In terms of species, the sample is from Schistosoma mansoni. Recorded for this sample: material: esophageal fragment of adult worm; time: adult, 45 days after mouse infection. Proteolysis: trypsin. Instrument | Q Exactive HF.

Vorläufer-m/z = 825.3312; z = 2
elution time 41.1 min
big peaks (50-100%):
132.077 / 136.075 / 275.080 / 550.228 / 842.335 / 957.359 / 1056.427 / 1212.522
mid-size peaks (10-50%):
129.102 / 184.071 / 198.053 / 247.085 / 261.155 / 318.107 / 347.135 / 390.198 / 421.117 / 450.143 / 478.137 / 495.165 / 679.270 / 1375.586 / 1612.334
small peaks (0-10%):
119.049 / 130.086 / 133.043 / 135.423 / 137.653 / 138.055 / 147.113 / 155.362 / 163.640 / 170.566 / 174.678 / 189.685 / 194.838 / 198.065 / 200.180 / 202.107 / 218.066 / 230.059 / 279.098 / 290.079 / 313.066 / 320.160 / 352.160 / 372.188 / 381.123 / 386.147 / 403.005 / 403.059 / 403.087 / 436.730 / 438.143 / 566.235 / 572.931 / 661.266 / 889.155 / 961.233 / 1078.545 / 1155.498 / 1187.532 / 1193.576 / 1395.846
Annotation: 147.113 = y1 +K, 261.155 = y3 +GG, 390.198 = y4 +E, 550.228 = y5 +C[Carbamidomethyl], 679.270 = y6 +E, 842.335 = y7 +Y, 957.359 = y8 +D, 1056.427 = y9 +V, 1155.498 = y10 +V, 1212.522 = y11 +G, 1375.586 = y12 +Y, 275.080 = b2 +[Carbamidomethyl]-GC[Carbamidomethyl], 438.143 = b3 +Y, 495.165 = b4 +G, 129.102 = y1-H2O, 130.086 = y1-NH3, 372.188 = y4-H2O, 661.266 = y6-H2O, 247.085 = a2, 279.098 = DY internal, 290.079 = EC[Carbamidomethyl] internal, 320.160 = YGV internal, 381.123 = C[Carbamidomethyl]YG internal, 133.043 = C(cam) immonium, 136.075 = Y immonium
Candidate sequences: {"[Carbamidomethyl]-GC[Carbamidomethyl]YGVVDYEC[Carbamidomethyl]EGGK": "likely, 80%"}
Observed mass: 1648.648 Da